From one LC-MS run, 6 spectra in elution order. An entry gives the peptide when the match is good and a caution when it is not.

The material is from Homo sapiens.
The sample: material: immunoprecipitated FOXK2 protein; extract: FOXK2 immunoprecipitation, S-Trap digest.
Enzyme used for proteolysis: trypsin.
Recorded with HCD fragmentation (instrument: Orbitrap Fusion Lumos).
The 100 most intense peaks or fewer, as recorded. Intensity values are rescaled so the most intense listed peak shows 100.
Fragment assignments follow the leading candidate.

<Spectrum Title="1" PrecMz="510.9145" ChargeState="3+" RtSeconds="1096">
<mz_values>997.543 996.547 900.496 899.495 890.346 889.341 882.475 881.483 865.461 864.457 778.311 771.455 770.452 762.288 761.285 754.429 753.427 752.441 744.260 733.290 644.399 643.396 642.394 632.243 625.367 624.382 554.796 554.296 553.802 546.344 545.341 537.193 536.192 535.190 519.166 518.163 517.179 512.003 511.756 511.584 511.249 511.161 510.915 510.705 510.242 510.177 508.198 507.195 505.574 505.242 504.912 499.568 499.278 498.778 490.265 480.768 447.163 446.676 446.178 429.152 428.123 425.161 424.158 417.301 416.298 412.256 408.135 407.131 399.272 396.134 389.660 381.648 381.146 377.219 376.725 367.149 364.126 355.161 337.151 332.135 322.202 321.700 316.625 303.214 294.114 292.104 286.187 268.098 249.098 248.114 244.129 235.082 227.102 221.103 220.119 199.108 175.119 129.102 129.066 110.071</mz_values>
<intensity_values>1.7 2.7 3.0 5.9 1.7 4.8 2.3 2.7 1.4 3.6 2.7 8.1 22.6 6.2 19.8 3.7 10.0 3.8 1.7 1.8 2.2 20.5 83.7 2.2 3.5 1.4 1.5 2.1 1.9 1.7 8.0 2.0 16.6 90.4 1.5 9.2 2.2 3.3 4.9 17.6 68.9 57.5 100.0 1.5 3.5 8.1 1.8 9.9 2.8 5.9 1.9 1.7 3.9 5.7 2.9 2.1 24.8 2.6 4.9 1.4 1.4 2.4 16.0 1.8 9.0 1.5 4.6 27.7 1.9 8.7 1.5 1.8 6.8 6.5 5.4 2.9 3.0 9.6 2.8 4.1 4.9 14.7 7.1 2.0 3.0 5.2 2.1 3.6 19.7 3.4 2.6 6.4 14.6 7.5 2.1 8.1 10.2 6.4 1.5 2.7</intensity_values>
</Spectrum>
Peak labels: y1 +R (175.119), y2 +K (303.214), y3 +L (416.298), y4 +E (545.341), y5 +P (642.394), y5^2 (321.700), y6 +Q (770.452), y7 +E (899.495), y8 +P (996.547), y8^2 (498.778), y9^2 +Q[-17.0265] (554.296), b4 (424.158), b5 +Q[-17.0265] (535.190), b5^2 (268.098), b6 +P (632.243), b6^2 (316.625), b7 +E (761.285), b7^2 (381.146), b8 +Q (889.341), y2-NH3 (286.187), y3-NH3 (399.272), y5-H2O (624.382), y5-NH3 (625.367), y6-H2O (752.441), y6-NH3 (753.427), y6-H2O^2 (376.725), y6-NH3^2 (377.219), y7-H2O (881.483), y7-NH3 (882.475), y8-NH3^2 (490.265), b2-NH3 (235.082), b3-NH3 (292.104), b4-NH3 (407.131), b5-H2O (517.179), b5-NH3 (518.163), b7-NH3 (744.260), a5 (507.195), a7 (733.290), parent-H2O^3 (504.912), parent-NH3^3 (505.242), parent^3 (510.915), int PE-CO (199.108), int PE (227.102), int PEQ-H2O (337.151), int PEQ (355.161), imm H (110.071), y5^2 13C (322.202), b7^2 13C (381.648), b4-NH3 13C (408.135), y3 13C (417.301), b4 13C (425.161), y8^2 13C (499.278), parent-NH3^3 13C (505.574), a5 13C (508.198), parent^3 13C (511.249), parent^3 13C2 (511.584), b5-NH3 13C (519.166), b5 13C (536.192), b5 13C2 (537.193), y4 13C (546.344), y9^2 13C (554.796), y5 13C (643.396), y5 13C2 (644.399), y6-NH3 13C (754.429), b7 13C (762.288), y6 13C (771.455), b8 13C (890.346), y7 13C (900.496), y8 13C (997.543)
Match: HNGDQ[-17.0265]PEQPELKR
Chance of being right: 0.45
Could also be: HN[-17.0265]GDQPEQPELKR [0.25]; other [0.30]
The site of the modification is ambiguous.

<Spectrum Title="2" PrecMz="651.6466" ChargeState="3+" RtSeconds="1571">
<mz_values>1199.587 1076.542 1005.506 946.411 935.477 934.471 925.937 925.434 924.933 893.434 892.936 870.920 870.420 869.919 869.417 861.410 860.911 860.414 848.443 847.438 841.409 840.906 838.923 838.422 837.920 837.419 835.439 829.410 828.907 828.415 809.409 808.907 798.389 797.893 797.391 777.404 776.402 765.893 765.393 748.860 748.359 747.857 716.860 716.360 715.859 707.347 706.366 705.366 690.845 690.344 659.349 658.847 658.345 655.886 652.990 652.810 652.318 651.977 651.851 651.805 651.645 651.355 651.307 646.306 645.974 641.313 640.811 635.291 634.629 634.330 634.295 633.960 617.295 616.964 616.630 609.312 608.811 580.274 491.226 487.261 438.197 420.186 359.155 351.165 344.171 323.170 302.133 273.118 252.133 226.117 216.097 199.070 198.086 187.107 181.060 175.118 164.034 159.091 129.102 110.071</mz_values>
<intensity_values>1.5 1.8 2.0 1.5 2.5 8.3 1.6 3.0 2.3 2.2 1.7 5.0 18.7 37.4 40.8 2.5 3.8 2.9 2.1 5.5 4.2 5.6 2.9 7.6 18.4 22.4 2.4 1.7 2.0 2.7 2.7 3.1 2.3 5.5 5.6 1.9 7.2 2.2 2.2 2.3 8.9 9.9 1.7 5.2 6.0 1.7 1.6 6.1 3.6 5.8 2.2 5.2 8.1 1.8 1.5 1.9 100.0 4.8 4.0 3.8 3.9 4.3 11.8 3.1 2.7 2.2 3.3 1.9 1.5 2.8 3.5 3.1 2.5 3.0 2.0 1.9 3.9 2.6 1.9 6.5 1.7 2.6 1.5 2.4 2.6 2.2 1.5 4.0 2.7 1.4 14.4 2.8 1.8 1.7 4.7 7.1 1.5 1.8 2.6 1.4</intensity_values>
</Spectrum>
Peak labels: y1 +R (175.118), y11^2 (640.811), y12^2 +V (690.344), y13^2 +D (747.857), y14^2 +V (797.391), y15^2 +S (840.906), y16^2 +G (869.417), b2 +SQ (216.097), b3 +G (273.118), y7-NH3 (835.439), y11-CH4SO^2 (608.811), y12-CH4SO^2 (658.345), y13-CH4SO^2 (715.859), y14-CH4SO^2 (765.393), y15-CH4SO^2 (808.907), y16-CH4SO^2 (837.419), y16-H2O^2 (860.414), y16-NH3^2 (860.911), y17-NH3^2 (924.933), b2-H2O (198.086), b2-NH3 (199.070), parent-NH3^3 (645.974), parent^3 (651.645), int SV (187.107), int SVD (302.133), int GSVD (359.155), imm H (110.071), y11-CH4SO^2 13C (609.312), y11^2 13C (641.313), parent-NH3^3 13C (646.306), parent^3 13C (651.977), y12-CH4SO^2 13C (658.847), y12-CH4SO^2 13C2 (659.349), y12^2 13C (690.845), y13-CH4SO^2 13C (716.360), y13-CH4SO^2 13C2 (716.860), y13^2 13C (748.359), y13^2 13C2 (748.860), y14-CH4SO^2 13C (765.893), y14^2 13C (797.893), y14^2 13C2 (798.389), y15-CH4SO^2 13C (809.409), y16-CH4SO^2 13C (837.920), y16-CH4SO^2 13C2 (838.422), y16-CH4SO^2 13C3 (838.923), y15^2 13C (841.409), y16-NH3^2 13C (861.410), y16^2 13C (869.919), y16^2 13C2 (870.420), y16^2 13C3 (870.920), y17-NH3^2 13C (925.434), y17-NH3^2 13C2 (925.937)
Match: SQGSVDVSM[+15.9949]GHSSFISRR
Chance of being right: 0.99
Calculated mass: 1951.9170 Da
Bonds covered: 7 of 17
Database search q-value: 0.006
Termini: one end was not made by the enzyme

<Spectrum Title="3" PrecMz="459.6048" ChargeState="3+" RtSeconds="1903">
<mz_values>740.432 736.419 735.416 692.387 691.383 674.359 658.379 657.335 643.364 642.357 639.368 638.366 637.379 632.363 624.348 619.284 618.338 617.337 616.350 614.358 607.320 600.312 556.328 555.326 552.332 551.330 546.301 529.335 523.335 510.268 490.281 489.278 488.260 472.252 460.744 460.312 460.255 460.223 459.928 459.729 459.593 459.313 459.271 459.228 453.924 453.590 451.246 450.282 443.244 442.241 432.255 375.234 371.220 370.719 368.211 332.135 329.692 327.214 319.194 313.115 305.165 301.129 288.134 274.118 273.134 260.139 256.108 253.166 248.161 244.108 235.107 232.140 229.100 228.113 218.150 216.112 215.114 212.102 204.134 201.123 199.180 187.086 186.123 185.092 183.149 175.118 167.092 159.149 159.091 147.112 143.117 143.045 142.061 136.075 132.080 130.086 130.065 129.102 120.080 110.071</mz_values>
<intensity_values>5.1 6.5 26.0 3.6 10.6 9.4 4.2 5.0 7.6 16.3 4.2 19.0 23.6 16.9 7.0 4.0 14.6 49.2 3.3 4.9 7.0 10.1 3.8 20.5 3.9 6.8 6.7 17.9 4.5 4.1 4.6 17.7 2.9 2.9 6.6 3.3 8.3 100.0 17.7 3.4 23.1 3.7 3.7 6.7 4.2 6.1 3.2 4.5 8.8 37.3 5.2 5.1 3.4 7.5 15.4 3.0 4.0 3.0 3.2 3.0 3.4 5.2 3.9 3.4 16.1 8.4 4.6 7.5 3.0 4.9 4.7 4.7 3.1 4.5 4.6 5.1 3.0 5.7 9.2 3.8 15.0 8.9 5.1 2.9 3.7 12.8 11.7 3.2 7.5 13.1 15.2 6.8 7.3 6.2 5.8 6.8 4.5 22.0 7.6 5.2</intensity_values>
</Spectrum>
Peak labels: y1 +K (147.112), y2 +T (248.161), y3 +A (319.194), y5 +PL (529.335), y7 +PN (740.432), y7^2 (370.719), b2 +[+57.0215]-LR (327.214), b4 +PV (523.335), b5 +N (637.379), y1-H2O (129.102), y1-NH3 (130.086), b4-H2O^2 (253.166), a1 (143.117), y7^2 13C (371.220)
Match: [+57.0215]-LRPVNPNPLATK
Chance of being right: 0.25
Could also be: other [0.75]

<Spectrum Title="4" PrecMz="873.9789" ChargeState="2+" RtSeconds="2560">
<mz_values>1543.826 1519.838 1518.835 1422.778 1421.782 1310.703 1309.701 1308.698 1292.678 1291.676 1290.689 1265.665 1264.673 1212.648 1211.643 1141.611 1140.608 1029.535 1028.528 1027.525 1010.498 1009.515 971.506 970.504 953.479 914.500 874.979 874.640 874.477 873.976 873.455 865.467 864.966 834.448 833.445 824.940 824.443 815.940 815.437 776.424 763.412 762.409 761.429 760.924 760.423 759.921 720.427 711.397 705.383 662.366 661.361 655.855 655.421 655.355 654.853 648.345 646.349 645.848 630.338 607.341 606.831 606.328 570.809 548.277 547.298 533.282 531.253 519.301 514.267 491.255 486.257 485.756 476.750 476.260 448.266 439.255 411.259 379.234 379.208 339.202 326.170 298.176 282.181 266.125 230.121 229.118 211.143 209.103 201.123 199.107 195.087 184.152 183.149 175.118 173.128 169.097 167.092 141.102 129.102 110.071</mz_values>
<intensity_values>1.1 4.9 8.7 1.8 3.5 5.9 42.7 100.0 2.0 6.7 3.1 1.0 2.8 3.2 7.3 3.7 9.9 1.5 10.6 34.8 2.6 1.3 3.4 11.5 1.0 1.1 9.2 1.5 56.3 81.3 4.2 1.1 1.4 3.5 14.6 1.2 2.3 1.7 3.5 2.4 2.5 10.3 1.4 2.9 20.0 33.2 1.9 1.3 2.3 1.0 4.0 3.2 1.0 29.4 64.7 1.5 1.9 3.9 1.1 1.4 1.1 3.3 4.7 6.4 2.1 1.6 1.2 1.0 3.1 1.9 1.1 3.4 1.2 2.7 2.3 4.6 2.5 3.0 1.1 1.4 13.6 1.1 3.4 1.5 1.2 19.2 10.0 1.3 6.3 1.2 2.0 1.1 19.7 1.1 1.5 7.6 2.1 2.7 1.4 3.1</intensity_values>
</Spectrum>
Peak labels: nothing assigned
Match: unassigned

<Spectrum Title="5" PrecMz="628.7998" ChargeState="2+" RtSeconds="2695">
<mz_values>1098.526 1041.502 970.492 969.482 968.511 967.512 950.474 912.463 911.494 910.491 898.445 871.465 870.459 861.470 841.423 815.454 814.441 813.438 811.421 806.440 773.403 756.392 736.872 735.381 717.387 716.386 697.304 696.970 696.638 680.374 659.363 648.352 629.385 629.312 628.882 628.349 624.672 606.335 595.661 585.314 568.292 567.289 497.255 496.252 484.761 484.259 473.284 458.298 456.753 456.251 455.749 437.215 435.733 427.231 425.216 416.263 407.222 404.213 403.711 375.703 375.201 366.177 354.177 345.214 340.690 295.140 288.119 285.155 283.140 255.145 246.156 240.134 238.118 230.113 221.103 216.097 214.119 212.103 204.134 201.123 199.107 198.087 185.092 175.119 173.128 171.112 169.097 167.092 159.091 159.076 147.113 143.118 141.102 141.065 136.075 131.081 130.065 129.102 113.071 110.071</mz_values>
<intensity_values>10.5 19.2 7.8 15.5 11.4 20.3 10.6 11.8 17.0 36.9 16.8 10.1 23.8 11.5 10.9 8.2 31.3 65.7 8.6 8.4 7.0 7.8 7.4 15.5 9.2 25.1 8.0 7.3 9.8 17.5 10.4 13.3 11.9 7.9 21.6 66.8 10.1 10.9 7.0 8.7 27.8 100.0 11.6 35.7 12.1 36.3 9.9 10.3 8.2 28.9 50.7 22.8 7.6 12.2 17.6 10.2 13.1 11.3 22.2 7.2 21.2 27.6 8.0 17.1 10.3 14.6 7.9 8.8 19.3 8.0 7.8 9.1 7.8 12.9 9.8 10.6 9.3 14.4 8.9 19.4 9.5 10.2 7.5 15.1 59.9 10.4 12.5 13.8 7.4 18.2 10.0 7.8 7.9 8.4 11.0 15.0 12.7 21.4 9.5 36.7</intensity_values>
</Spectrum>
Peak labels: nothing assigned
Match: no confident match

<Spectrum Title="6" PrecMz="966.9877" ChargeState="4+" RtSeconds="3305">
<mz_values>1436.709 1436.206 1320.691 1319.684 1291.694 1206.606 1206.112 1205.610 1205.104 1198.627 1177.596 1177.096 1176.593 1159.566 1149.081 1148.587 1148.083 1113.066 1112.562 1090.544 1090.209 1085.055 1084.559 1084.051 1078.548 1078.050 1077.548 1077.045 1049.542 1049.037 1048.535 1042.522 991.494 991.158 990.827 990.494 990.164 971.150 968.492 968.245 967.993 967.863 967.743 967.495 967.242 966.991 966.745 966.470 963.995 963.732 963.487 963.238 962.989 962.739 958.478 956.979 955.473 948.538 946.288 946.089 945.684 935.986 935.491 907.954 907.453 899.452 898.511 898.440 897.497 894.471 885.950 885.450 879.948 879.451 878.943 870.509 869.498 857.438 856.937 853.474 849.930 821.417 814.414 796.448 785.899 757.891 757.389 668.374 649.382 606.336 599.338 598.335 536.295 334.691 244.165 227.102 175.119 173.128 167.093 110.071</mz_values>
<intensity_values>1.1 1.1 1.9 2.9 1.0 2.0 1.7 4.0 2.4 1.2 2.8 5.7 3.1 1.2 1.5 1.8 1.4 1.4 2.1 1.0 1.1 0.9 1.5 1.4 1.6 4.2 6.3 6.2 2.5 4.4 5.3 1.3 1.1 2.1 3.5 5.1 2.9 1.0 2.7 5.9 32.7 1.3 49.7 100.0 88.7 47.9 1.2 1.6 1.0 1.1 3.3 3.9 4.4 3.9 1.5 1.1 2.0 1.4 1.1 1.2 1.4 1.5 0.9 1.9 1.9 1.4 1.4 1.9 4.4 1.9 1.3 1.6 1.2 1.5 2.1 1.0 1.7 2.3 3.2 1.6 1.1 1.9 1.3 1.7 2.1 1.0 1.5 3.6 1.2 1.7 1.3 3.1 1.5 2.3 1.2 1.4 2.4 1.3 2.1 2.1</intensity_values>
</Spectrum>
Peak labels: y1 +R (175.119), y4 +FYL (598.335), y8 (898.440), y16^2 (878.943), y17^2 +L (935.491), y19^2 +PE[+57.0215] (1077.045), y20^2 +A (1112.562), y21^2 +A (1148.083), y22^2 +G (1176.593), y23^2 +G (1205.104), y29^2 (1436.206), y30^3 +P (990.164), b4 (536.295), b5 +I (649.382), b6 +F (796.448), b7 +T (897.497), b13 (1319.684), b15^2 +HG (757.389), b16^2 +G (785.899), b17^2 +A (821.417), b18^2 +A (856.937), a7 (869.498), a13 (1291.694), parent-NH3^4 (962.739), parent^4 (966.991), imm H (110.071), y4 13C (599.338), b15^2 13C (757.891), b18^2 13C (857.438), a7 13C (870.509), y16^2 13C (879.451), y16^2 13C2 (879.948), y17^2 13C (935.986), parent-NH3^4 13C (962.989), parent-NH3^4 13C2 (963.238), parent-NH3^4 13C3 (963.487), parent^4 13C (967.242), parent^4 13C2 (967.495), parent^4 13C3 (967.743), y30^3 13C (990.494), y30^3 13C2 (990.827), y30^3 13C3 (991.158), y19^2 13C (1077.548), y19^2 13C2 (1078.050), y19^2 13C3 (1078.548), y20^2 13C (1113.066), y21^2 13C (1148.587), y21^2 13C2 (1149.081), y22^2 13C (1177.096), y22^2 13C2 (1177.596), y23^2 13C (1205.610), y23^2 13C2 (1206.112), y23^2 13C3 (1206.606), b13 13C (1320.691), y29^2 13C (1436.709)
Match: RHLEIFTPPGGGGHGGAAPE[+57.0215]LPPAQPRPDAGGDFYLR
Chance of being right: 0.65
Could also be: RHLEIFTPPGGGGH[+57.0215]GGAAPELPPAQPRPDAGGDFYLR [0.05]; other [0.30]
The site of the modification is ambiguous.